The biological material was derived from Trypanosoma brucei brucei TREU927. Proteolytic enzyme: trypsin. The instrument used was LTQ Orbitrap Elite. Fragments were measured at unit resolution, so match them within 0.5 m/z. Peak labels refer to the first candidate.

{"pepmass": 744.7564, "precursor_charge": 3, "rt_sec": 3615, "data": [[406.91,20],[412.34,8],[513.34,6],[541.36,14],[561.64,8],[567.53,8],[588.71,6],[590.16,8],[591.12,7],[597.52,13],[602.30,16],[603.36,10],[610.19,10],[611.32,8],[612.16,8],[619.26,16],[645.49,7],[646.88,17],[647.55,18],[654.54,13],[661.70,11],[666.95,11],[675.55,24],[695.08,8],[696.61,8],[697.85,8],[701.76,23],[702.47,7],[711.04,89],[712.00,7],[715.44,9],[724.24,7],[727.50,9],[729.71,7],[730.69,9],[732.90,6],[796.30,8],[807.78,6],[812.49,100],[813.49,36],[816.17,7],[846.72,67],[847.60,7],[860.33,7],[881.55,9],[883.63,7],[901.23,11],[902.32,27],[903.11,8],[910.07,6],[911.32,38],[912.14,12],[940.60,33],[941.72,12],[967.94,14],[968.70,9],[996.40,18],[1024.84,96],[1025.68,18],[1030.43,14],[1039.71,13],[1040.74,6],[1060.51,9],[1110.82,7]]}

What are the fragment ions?
602.30 -> y5, 715.44 -> y6, 812.49 -> y7, 406.91 -> y7²⁺, 883.63 -> y8, 940.60 -> y9, 1039.71 -> y10, 1110.82 -> y11, 846.72 -> y16²⁺, 911.32 -> y17²⁺, 996.40 -> y19²⁺, 1024.84 -> y20²⁺, 412.34 -> b5, 541.36 -> b6, 597.52 -> b12²⁺, 646.88 -> b13²⁺, 675.55 -> b14²⁺, 711.04 -> b15²⁺, 816.17 -> b17²⁺, 513.34 -> a6, 813.49 -> y7+i, 941.72 -> y9+i, 1040.74 -> y10+i

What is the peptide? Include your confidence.
LAGGLEPTVHFAVGAPLSVLQR
Confidence: 99%

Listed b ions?
b5, b6, b12, b13, b14, b15 and b17.

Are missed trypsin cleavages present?
Zero.

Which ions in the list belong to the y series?
y5, y6, y7, y8, y9, y10, y11, y16, y17, y19 and y20.